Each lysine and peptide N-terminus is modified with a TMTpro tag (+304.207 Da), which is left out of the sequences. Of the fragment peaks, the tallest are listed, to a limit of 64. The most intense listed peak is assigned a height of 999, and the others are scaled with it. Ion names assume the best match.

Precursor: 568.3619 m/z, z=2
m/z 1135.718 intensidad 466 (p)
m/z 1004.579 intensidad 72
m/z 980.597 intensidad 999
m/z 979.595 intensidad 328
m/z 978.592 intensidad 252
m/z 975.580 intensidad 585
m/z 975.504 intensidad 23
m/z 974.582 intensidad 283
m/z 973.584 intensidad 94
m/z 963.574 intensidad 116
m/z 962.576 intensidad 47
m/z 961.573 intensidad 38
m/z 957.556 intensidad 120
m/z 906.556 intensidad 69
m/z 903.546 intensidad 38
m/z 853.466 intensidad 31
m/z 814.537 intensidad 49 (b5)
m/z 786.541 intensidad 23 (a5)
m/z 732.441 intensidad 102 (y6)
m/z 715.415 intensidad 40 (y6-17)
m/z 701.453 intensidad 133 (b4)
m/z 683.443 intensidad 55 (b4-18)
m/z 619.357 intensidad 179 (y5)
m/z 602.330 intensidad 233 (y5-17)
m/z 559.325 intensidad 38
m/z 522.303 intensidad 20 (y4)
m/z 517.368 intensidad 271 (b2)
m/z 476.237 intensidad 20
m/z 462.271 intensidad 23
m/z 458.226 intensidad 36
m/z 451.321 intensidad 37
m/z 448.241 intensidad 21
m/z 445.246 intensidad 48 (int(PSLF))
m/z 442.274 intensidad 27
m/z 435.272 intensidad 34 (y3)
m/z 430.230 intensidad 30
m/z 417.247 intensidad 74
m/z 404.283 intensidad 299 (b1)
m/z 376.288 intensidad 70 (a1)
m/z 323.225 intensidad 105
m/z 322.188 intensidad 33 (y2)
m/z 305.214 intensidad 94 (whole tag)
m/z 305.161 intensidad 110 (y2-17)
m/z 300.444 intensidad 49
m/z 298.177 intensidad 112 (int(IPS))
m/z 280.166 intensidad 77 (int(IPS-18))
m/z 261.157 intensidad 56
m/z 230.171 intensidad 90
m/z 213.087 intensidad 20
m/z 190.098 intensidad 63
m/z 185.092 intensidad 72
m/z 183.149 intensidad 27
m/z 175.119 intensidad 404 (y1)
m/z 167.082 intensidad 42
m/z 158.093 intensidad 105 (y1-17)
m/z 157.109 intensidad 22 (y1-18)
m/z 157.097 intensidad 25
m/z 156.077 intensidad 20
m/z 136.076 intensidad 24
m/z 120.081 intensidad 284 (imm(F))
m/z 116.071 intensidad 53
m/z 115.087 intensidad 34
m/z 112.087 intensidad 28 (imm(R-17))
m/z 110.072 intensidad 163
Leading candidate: VIPSLFR (prob. 0.99)
Error: +0.6 ppm
Backbone bonds with an ion: 6 of 6
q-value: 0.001
From protein: Inactive ubiquitin thioesterase OTULINL (OTULINL, Q9NUU6)
Species: Homo sapiens
Neutral mass: 1134.709 Da
Residues the ladder does not order: none

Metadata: Organism(s): Homo sapiens. The proteins were cleaved with trypsin. The mass spectrometer used for acquisition was Q Exactive HF-X. Where isotope peaks gave a fragment's charge, it was converted to its singly charged m/z.